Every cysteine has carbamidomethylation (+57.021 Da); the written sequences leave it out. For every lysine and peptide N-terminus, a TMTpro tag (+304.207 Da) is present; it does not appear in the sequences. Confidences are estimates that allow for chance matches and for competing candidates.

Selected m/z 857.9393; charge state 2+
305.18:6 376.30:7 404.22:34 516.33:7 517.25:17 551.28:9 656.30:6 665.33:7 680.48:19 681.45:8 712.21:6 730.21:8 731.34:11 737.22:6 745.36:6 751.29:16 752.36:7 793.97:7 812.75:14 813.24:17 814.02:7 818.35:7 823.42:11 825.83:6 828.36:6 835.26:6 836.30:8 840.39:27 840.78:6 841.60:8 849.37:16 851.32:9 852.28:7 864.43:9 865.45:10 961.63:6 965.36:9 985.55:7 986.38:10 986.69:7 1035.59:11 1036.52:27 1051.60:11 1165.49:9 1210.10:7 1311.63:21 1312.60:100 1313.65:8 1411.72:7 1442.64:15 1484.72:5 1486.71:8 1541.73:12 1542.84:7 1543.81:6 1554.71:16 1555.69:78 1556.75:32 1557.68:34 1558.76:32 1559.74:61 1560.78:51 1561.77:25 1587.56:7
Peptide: VFEALWCCAVR (prob. 0.90)
Elemental formula: C71[13C]7H120N18[15N]2O19S2 | Cleavages seen: 6 of 10 | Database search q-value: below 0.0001 | Protein: Phenylpropionate dioxygenase-related ring-hydroxylating dioxygenase, large terminal subunit (KY5_1142, A0A291Q322) | Residues: 32-42 | Protein's organism: Streptomyces formicae
Peak annotations: [(376.30, "a(1)"), (404.22, "b(1)"), (551.28, "b(2)"), (656.30, "y(10)^2"), (665.33, "y(5)"), (680.48, "b(3)"), (681.45, "b(3) isotope"), (751.29, "b(4)"), (752.36, "b(4) isotope"), (851.32, "y(6)"), (864.43, "b(5)"), (1035.59, "y(8)"), (1311.63, "y(10)")]

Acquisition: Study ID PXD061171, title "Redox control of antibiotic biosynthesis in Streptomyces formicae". The sample is from Streptomyces formicae. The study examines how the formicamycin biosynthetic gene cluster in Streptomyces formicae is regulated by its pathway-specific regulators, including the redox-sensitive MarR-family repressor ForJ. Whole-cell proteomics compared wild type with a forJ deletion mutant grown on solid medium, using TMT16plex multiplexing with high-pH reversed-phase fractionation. Sample conditions: material: whole-cell biomass; medium: SFM agar; time: 5 days growth. The digestion used trypsin. Mass spectrometer: Orbitrap Eclipse. Fragmentation method: CID. The fragment scans are low resolution (about ±0.5 m/z).